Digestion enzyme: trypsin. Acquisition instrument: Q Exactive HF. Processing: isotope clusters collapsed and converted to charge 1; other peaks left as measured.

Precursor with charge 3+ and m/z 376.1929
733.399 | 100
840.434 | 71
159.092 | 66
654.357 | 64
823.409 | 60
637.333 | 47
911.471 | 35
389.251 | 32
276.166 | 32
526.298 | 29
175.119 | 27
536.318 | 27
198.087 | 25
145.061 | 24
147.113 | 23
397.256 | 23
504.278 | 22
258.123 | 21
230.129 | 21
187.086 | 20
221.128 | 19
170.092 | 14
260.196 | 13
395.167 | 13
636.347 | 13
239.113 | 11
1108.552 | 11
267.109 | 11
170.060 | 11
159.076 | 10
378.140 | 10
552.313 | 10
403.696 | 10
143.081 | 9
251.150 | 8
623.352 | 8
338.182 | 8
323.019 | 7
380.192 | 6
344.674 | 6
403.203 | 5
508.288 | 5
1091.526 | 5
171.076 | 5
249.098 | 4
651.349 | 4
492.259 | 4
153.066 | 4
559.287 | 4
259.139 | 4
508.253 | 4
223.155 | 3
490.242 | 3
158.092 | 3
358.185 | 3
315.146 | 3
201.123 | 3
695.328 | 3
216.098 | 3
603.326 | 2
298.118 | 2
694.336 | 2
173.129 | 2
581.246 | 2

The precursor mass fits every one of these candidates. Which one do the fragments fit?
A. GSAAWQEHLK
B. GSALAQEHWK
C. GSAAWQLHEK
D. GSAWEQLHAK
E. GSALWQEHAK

A, that is, GSAAWQEHLK. The number of matched b and y ions is 9 for A, 4 for B, 7 for C, 4 for D and 4 for E.

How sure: 99%
Assigned peaks:
  143.081 internal AA
  145.061 b(2)
  147.113 y(1)
  159.076 internal SA
  159.092 W immonium
  198.087 b(3)-H2O
  216.098 b(3)
  223.155 internal HL-CO
  230.129 internal AW-CO
  239.113 internal EH-CO
  249.098 internal EH-H2O
  251.150 internal HL
  258.123 internal AW
  260.196 y(2)
  267.109 internal EH
  315.146 internal WQ
  380.192 internal EHL
  395.167 internal QEH
  397.256 y(3)
  508.253 internal QEHL
  508.288 y(4)-H2O
  526.298 y(4)
  581.246 internal WQEH
  636.347 y(5)-H2O
  637.333 y(5)-NH3
  654.357 y(5)
  823.409 y(6)-NH3
  840.434 y(6)
  911.471 y(7)